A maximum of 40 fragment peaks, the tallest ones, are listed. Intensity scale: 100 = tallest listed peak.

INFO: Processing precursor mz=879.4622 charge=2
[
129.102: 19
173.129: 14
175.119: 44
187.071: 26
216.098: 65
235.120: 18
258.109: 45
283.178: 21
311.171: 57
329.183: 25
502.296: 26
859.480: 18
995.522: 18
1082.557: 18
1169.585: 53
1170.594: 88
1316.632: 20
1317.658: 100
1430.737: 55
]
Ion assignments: 175.12 = y1; 502.30 = y4; 995.52 = y8; 1082.56 = y9; 1169.59 = y10; 216.10 = b3; 329.18 = b4; 311.17 = b4-H2O
Proposed sequence: GASILFSSHQLDVVER
Confidence: 0.90
Molecular formula: C77H124N22O25 | Precursor error: -0.5 ppm | Share of listed intensity explained: 42% | Bond coverage: 7 of 15 | Observed mass: 1756.910 Da | Order taken from the database: G1-S3, L5-F6, H9-D12, V13-E15

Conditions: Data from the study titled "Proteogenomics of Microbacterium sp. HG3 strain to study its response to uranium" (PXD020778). The sample was obtained from Microbacterium sp. Digested with trypsin. The instrument in this experiment was Q Exactive HF.